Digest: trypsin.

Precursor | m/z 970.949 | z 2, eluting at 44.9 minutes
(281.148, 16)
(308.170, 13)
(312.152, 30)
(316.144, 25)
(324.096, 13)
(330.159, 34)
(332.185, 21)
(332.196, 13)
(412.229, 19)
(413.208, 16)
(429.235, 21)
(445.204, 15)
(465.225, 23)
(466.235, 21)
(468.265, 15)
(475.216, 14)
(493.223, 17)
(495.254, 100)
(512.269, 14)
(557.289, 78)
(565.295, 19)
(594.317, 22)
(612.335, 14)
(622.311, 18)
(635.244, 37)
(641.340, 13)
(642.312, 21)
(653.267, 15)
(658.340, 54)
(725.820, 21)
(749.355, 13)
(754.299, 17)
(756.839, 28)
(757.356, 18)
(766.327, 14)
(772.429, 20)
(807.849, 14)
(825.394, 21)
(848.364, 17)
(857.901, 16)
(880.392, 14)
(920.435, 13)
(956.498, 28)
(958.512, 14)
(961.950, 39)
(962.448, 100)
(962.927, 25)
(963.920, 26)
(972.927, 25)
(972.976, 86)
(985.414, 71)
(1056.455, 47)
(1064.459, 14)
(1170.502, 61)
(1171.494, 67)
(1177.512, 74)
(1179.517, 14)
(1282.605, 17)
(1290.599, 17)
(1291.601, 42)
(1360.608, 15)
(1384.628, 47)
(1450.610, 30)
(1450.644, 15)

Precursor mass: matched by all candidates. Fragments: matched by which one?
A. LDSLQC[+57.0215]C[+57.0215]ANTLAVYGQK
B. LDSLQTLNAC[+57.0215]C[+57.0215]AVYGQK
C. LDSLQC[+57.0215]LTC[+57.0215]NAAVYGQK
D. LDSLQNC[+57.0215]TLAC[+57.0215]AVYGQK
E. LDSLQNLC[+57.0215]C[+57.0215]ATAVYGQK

Answer: B

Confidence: 99%
Marked peaks: 332.20 = y3 +GQK; 495.25 = y4 +Y; 594.32 = y5 +V; 825.39 = y7 +C[+57.0215]A; 985.41 = y8 +C[+57.0215]; 493.22 = y8^2+; 1056.46 = y9 +A; 1170.50 = y10 +N; 1384.63 = y12 +TL; 756.84 = y13^2+ +Q; 429.24 = b4; 557.29 = b5 +Q; 658.34 = b6 +T; 956.50 = b9 +LNA; 961.95 = parent-18^2+; 962.45 = parent-17^2+